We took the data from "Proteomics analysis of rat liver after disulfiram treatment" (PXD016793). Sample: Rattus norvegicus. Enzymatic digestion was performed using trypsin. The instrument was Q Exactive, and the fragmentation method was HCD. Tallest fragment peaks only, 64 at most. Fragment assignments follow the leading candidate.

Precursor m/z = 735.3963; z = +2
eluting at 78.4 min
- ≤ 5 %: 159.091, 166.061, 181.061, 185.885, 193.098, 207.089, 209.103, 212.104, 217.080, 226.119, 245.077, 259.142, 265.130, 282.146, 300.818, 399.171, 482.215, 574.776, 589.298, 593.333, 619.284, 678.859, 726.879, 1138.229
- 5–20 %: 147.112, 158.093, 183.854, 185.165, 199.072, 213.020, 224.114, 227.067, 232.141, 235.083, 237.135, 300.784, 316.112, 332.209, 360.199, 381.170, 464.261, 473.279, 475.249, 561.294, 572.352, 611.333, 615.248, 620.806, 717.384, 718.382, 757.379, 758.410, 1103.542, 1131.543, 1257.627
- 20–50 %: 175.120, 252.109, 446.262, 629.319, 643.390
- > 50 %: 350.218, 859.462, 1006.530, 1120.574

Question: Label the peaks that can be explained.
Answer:
175.120	y1
232.141	y2
360.199	y3
473.279	y4
572.352	y5
643.390	y6
758.410	y7
859.462	y8
1006.530	y9
1120.574	y10
1257.627	y11
629.319	y11^2+
678.859	y12^2+
350.218	b3
464.261	b4
611.333	b5
158.093	y1-NH3
1103.542	y10-NH3
620.806	y11-NH3^2+
332.209	b3-H2O
185.165	a2
726.879	precursor-NH3^2+
199.072	int TD-H2O
217.080	int TD
224.114	int HN-CO
237.135	int VH
252.109	int HN

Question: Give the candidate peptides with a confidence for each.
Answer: LVHNFTDAVIQGR 0.99